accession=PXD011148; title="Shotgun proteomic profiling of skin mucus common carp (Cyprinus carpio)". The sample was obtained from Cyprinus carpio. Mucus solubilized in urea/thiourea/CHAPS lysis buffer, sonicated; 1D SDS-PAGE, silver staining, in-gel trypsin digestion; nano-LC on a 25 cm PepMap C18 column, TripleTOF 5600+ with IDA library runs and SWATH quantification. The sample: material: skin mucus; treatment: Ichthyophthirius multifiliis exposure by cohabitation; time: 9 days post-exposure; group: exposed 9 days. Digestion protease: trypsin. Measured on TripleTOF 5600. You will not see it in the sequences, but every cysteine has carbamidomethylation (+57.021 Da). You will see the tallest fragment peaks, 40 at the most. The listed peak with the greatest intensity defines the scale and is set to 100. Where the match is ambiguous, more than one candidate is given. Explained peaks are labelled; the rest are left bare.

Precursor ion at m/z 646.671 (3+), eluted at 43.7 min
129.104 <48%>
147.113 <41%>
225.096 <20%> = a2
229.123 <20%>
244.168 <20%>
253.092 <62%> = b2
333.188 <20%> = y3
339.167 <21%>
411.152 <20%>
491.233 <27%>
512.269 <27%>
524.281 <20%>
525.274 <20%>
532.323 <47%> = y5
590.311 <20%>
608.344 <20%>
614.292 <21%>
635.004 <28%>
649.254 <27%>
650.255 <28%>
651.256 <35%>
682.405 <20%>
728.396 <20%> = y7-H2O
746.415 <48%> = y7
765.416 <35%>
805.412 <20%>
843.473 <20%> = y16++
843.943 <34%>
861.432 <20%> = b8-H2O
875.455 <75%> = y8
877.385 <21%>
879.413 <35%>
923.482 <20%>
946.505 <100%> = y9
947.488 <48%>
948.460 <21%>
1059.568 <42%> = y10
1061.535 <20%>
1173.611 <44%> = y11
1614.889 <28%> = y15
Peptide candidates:
  DHASIQLNIAEVDKATGR [tentative, 50%]
  DHASIQINIAEVDKATGR [tentative, 50%]